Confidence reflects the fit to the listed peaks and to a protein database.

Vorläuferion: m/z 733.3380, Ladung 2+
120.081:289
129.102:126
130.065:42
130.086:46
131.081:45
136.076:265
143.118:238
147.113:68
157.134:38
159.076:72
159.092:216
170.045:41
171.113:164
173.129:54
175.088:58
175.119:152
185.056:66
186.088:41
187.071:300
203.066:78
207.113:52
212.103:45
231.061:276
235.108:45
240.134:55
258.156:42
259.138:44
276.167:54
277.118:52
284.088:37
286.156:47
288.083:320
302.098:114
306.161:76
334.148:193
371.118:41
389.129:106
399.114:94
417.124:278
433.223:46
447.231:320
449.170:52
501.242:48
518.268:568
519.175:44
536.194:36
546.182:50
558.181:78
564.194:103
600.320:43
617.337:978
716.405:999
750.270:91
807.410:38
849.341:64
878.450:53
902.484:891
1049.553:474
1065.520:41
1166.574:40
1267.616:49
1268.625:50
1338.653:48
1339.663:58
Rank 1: DDGEFWVVAGNTR, probability 99%
Mods: none; Formula: C64H92N18O22; Precursor mass error: -1.3 ppm; Explained intensity: 79%; Measured neutral mass: 1464.661 Da; Residues whose order the peaks leave open: G10-N11
Annotation:
175.119	y1 +R
276.167	y2 +T
447.231	y4 +GN
518.268	y5 +A
617.337	y6 +V
716.405	y7 +V
902.484	y8 +W
1049.553	y9 +F
231.061	b2 +DD
288.083	b3 +G
417.124	b4 +E
564.194	b5 +F
750.270	b6 +W
849.341	b7 +V
258.156	y2-H2O
259.138	y2-NH3
501.242	y5-NH3
399.114	b4-H2O
546.182	b5-H2O
203.066	a2
389.129	a4
143.118	int(VA-CO)
159.076	int(GE-CO)
171.113	int(VA)
187.071	int(GE)
277.118	int(EF)
284.088	int(DGE-H2O)
286.156	int(WV)
302.098	int(DGE)
433.223	int(FWV)
449.170	int(DGEF)
120.081	Imm-F
159.092	Imm-W

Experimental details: Conditions of this sample: organism: Metallosphaera javensis; material: whole cells; treatment: none (host monoculture). Proteins were proteolysed with trypsin. Mass spectrometer Orbitrap Exploris 480, fragmentation HCD.